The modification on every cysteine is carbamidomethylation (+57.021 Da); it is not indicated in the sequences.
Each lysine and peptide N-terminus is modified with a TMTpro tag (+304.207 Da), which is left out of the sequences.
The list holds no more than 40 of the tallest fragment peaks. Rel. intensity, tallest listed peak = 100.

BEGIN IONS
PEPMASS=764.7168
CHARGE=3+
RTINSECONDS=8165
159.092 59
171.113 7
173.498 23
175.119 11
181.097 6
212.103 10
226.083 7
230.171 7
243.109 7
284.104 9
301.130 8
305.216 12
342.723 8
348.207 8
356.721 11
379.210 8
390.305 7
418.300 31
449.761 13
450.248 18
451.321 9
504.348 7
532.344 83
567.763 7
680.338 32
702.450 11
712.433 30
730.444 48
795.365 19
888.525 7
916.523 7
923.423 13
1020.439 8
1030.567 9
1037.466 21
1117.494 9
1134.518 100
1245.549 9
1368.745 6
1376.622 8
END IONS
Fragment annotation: 159.092 -> Imm-W, 175.119 -> y1, 212.103 -> int(NP), 243.109 -> int(NQ), 301.130 -> int(WN), 305.216 -> tag ion, 379.210 -> y3, 390.305 -> a1, 418.300 -> b1, 450.248 -> y4, 504.348 -> a2, 532.344 -> b2, 567.763 -> y10^2, 680.338 -> y6, 702.450 -> a4, 712.433 -> b4-H2O, 730.444 -> b4, 795.365 -> y7, 888.525 -> a5, 916.523 -> b5, 923.423 -> y8, 1020.439 -> y9-NH3, 1030.567 -> b6, 1037.466 -> y9, 1117.494 -> y10-NH3, 1134.518 -> y10, 1245.549 -> y11-NH3, 1376.622 -> y12
What it could be:
1. LNPTWNQPNQDTEAGFR [0.99]
Modifications: only the fixed ones
Error: +1.3 ppm
Matched intensity: 84%
Bonds covered: 13 of 16
From protein: MYG1 exonuclease (Myg1, Q9JK81)
Species: Mus musculus
Precursor neutral mass: 2291.129 Da
Residues whose order the peaks leave open: P3-T4, T12-E13, G15-F16

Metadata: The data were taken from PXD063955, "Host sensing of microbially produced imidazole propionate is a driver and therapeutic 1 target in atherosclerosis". Source organism: Mus musculus. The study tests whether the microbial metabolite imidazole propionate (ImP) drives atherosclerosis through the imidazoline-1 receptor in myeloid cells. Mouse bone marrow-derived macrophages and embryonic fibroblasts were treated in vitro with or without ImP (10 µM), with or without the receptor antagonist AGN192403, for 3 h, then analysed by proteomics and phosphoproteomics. Protease used: trypsin. Fragmentation by HCD; spectra measured on Orbitrap Fusion.